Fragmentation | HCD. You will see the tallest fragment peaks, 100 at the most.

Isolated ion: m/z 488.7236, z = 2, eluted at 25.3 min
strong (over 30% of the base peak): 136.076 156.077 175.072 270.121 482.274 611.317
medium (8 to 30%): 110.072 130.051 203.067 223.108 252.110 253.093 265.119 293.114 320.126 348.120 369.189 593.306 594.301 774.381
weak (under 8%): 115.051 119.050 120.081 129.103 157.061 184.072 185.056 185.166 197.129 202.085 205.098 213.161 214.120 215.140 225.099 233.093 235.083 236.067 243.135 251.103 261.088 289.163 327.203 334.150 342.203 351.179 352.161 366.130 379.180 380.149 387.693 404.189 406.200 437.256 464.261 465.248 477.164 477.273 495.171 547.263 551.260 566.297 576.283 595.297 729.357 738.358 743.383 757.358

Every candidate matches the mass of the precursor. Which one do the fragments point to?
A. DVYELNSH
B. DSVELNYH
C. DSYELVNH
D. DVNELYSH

C.

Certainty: near certain
Fragment annotation: 156.08 y(1), 270.12 y(2), 369.19 y(3), 482.27 y(4), 611.32 y(5), 774.38 y(6), 387.69 y(6) 2+, 203.07 b(2), 366.13 b(3), 495.17 b(4), 252.11 y(2)-H2O, 253.09 y(2)-NH3, 351.18 y(3)-H2O, 352.16 y(3)-NH3, 464.26 y(4)-H2O, 465.25 y(4)-NH3, 593.31 y(5)-H2O, 757.36 y(6)-NH3, 379.18 y(6)-NH3 2+, 185.06 b(2)-H2O, 348.12 b(3)-H2O, 477.16 b(4)-H2O, 175.07 a(2), 185.17 LV-CO internal, 213.16 LV internal, 214.12 VN internal, 215.14 EL-CO internal, 223.11 SY-CO internal, 233.09 SY-H2O internal, 243.14 EL internal, 251.10 SY internal, 265.12 YE-CO internal, 293.11 YE internal, 327.20 LVN internal, 342.20 ELV internal, 380.15 SYE internal, 406.20 YEL internal, 110.07 imm. H, 136.08 imm. Y